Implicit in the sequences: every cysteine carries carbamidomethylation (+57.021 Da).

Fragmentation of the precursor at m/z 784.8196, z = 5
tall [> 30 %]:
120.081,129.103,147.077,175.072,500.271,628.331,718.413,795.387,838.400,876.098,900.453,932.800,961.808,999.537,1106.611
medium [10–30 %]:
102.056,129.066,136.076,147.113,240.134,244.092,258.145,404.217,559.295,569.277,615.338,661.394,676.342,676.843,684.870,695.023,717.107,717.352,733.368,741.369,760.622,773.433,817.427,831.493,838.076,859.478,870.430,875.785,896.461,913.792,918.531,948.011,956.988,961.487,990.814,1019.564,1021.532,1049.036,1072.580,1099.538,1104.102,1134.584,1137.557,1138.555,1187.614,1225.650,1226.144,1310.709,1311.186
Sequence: AGPHKEIYPYVIQELRPTLN[Deamidated]ELGISTPEELGLDKV [low]; alternatively AGPHKEIYPYVIQ[Deamidated]ELRPTLNELGISTPEELGLDKV [very low]
Neutral mass: 3919.062 Da
Ions assigned for the first candidate: 999.537 (y9), 500.271 (y9²⁺), 628.331 (b11²⁺), 1226.144 (b21²⁺ 13C), 948.011 (b16²⁺), 129.066 (b2), 1138.555 (b10-H2O), 102.056 (Imm-E), 773.433 (y7), 1187.614 (y11), 684.870 (b12²⁺), 1225.650 (b21²⁺), 896.461 (b8), 136.076 (Imm-Y), 817.427 (b21³⁺)

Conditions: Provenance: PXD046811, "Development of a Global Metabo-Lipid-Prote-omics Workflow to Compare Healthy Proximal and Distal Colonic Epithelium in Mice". Sample source (organism): Mus musculus. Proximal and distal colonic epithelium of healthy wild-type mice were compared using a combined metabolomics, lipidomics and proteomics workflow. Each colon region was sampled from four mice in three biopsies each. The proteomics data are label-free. The sample: genotype: wild type; health: healthy. The proteins had been digested by trypsin. Spectra were recorded on Q Exactive HF-X using HCD fragmentation.